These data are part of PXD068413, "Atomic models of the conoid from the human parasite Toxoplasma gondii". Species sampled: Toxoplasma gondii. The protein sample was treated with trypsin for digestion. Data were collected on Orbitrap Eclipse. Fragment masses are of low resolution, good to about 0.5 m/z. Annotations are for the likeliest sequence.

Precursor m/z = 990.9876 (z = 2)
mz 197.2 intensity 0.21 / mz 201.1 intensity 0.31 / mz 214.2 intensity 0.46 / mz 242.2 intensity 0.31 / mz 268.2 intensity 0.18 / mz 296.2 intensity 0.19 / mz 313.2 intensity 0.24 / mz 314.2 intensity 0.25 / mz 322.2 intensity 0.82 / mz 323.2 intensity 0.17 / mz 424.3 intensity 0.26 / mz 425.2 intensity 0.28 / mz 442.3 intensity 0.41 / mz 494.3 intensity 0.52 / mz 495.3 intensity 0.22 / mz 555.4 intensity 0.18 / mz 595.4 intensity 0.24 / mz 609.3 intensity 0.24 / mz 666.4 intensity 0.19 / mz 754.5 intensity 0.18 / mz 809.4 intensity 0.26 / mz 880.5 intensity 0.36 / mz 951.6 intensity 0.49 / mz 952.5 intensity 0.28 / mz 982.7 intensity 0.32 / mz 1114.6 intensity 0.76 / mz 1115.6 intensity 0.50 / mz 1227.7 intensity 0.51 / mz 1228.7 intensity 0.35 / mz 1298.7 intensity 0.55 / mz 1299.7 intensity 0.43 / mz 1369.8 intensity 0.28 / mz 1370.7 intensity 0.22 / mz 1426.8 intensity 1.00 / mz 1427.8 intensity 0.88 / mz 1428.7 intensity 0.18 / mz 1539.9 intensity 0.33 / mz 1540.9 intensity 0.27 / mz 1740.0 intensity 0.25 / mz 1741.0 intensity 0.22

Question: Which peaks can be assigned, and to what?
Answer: y2 (322.2); y4 (494.3); y5 (609.3); y7 (809.4); y8 (880.5); y9 (951.6); y10 (1114.6); y11 (1227.7); y12 (1298.7); y13 (1369.8); y14 (1426.8); y15 (1539.9); y17 (1740.0); b2 (242.2); b3 (313.2); b4 (442.3); b5 (555.4); b8 (754.5); b3-NH3 (296.2); b4-H2O (424.3); b4-NH3 (425.2); b6-NH3 (595.4); b7-NH3 (666.4); a2 (214.2); y4 isotope (495.3); y9 isotope (952.5); y10 isotope (1115.6); y11 isotope (1228.7); y12 isotope (1299.7); y13 isotope (1370.7); y14 isotope (1427.8); y15 isotope (1540.9); y17 isotope (1741.0)

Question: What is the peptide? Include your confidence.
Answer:
1. QIAELGAALYAAAEDGDFR (confident)

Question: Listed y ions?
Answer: y2, y4, y5, y7, y8, y9, y10, y11, y12, y13, y14, y15 and y17.